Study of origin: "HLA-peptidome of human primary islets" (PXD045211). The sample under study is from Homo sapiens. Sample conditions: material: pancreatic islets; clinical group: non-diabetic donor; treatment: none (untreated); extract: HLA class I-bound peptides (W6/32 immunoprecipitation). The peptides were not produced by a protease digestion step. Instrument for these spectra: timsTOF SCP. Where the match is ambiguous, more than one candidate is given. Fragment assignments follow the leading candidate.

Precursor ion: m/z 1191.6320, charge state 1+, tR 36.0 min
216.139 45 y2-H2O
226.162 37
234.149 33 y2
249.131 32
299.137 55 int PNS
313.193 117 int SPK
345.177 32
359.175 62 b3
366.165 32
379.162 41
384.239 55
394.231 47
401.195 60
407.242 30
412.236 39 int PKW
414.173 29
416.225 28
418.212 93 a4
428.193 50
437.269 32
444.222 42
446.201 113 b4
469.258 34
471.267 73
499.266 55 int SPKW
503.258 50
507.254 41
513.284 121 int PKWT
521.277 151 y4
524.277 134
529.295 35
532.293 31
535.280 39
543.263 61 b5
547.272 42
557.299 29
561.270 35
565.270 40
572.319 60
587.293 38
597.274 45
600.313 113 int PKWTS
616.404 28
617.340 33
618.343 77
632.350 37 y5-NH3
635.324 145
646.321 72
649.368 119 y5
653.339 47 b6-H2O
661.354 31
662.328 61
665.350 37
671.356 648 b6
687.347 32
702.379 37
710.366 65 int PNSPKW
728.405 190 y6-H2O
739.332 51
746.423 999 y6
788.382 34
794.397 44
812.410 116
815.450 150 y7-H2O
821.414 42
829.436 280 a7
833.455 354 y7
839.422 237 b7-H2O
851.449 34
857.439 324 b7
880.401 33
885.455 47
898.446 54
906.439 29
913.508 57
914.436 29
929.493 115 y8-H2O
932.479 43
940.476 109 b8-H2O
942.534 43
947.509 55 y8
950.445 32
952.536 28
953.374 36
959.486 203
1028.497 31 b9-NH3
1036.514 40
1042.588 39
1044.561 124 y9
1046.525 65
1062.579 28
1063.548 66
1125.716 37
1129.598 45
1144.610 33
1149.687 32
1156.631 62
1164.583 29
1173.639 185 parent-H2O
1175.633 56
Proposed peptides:
* FPNSPKWTSK - almost certain, 99%
PTMs: none; Chemical formula: C56H82N14O15; Precursor mass error: +13.7 ppm; Matched intensity: 61%; Cleavages seen: 8 of 9; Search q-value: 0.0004; From protein: Matrilysin (MMP7, P09237); Organism: Homo sapiens; Neutral mass: 1190.625 Da; Residues whose order the peaks leave open: S9-K10